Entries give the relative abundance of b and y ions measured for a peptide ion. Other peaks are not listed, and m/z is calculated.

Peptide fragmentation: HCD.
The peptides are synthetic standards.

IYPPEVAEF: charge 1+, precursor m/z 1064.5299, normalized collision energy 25
277.155; 2 b2
295.129; 1 y2
366.166; 1 y3
374.207; 1 b3
465.234; 1 y4
471.260; 1 b4
594.277; 1 y5
600.303; 1 b5
691.330; 2 y6
699.371; 6 b6
770.408; 5 b7
788.383; 100 y7
899.451; 4 b8
951.446; 2 y8

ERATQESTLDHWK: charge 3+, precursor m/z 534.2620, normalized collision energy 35
147.113; 91 y1
286.151; 13 b2
333.192; 44 y2
349.685; 32 y5++
358.172; 17 b6++
400.208; 21 y6++
443.725; 19 y7++
458.236; 51 b4
470.251; 33 y3
585.278; 62 y4
586.294; 100 b5
698.362; 63 y5
715.337; 56 b6
799.410; 55 y6
886.442; 46 y7
1015.484; 18 y8

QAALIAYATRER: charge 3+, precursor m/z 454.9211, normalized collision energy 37
136.074; 85 imm(Y)
175.119; 100 y1
200.103; 7 b2
271.140; 5 b3
281.159; 6 y4++
304.162; 9 y2
316.677; 7 y5++
398.209; 28 y6++
433.728; 79 y7++
460.263; 5 y3
490.270; 95 y8++
546.812; 33 y9++
561.310; 13 y4
582.330; 43 y10++
617.849; 17 y11++
632.347; 15 y5
795.411; 10 y6
866.448; 17 y7

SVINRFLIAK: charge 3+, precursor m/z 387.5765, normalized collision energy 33
147.113; 100 y1
187.108; 29 b2
218.150; 76 y2
331.234; 12 y3
431.269; 14 y7++
487.811; 47 y8++
537.345; 7 y9++
717.404; 5 b6
861.531; 13 y7

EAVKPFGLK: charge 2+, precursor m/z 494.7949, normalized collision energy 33
147.113; 46 y1
201.087; 28 b2
260.197; 10 y2
300.155; 4 b3
317.218; 17 y3
345.221; 8 y6++
394.755; 4 y7++
428.250; 1 b4
430.274; 8 y8++
464.287; 10 y4
561.340; 100 y5
689.434; 34 y6
729.393; 6 b7
788.503; 19 y7
842.477; 6 b8
859.540; 4 y8

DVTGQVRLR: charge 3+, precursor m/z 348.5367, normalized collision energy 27
175.119; 3 y1
215.103; 4 b2
222.656; 1 y3++
272.190; 1 y4++
288.203; 1 y2
316.150; 1 b3
336.219; 1 y5++
364.730; 13 y6++
415.254; 100 y7++
444.304; 1 y3
464.788; 1 y8++
543.373; 1 y4
728.453; 1 y6

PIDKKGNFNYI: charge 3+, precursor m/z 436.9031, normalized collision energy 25
132.102; 70 y1
211.144; 21 b2
291.684; 1 b5++
295.165; 16 y2
326.171; 13 b3
377.216; 1 b7++
450.751; 9 b8++
454.266; 2 b4
492.269; 1 y8++
507.772; 95 b9++
549.783; 2 y9++
582.361; 1 b5
589.304; 100 b10++
606.325; 1 y10++
753.425; 1 b7
900.494; 3 b8

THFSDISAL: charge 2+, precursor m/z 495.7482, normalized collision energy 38
132.102; 72 y1
203.139; 28 y2
239.114; 100 b2
290.171; 1 y3
386.182; 53 b3
394.682; 1 b7++
445.224; 1 y8++
473.214; 11 b4
588.241; 79 b5
701.325; 12 b6
788.357; 4 b7
859.394; 1 b8

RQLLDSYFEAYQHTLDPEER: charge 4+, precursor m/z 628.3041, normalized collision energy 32
175.119; 8 y1
256.171; 2 b4++
265.632; 5 y4++
285.167; 5 b2
304.162; 21 y2
313.685; 1 b5++
357.201; 3 b6++
398.251; 20 b3
433.204; 2 y3
498.741; 16 y8++
511.335; 13 b4
530.257; 100 y4
545.586; 2 y13+++
562.770; 3 y9++
576.788; 2 b9++
626.362; 40 b5
644.302; 11 y10++
645.284; 14 y5
679.820; 29 y11++
713.394; 59 b6
744.342; 31 y12++
758.368; 16 y6
817.876; 32 y13++
859.416; 25 y7
876.457; 56 b7
899.408; 2 y14++
942.924; 3 y15++
996.474; 19 y8
1023.526; 8 b8
1124.533; 5 y9
1152.568; 2 b9
1358.634; 2 y11

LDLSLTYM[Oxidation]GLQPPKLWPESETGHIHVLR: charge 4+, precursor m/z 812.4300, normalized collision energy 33
175.119; 32 y1
229.118; 62 b2
288.203; 10 y2
342.202; 19 b3
416.251; 8 y7++
429.234; 18 b4
466.775; 11 y8++
524.330; 26 y4
574.812; 11 y10++
637.414; 13 y5
639.333; 8 y11++
666.030; 33 y17+++
687.860; 44 y12++
765.418; 10 y20+++
780.900; 18 y13++
814.430; 19 y21+++
831.495; 12 y7
837.442; 9 y14++
901.489; 11 y15++
902.467; 19 y23+++
932.542; 17 y8
950.015; 15 y16++
998.542; 100 y17++
1147.624; 11 y20++
1148.617; 24 y10
1374.712; 35 y12
1560.792; 10 y13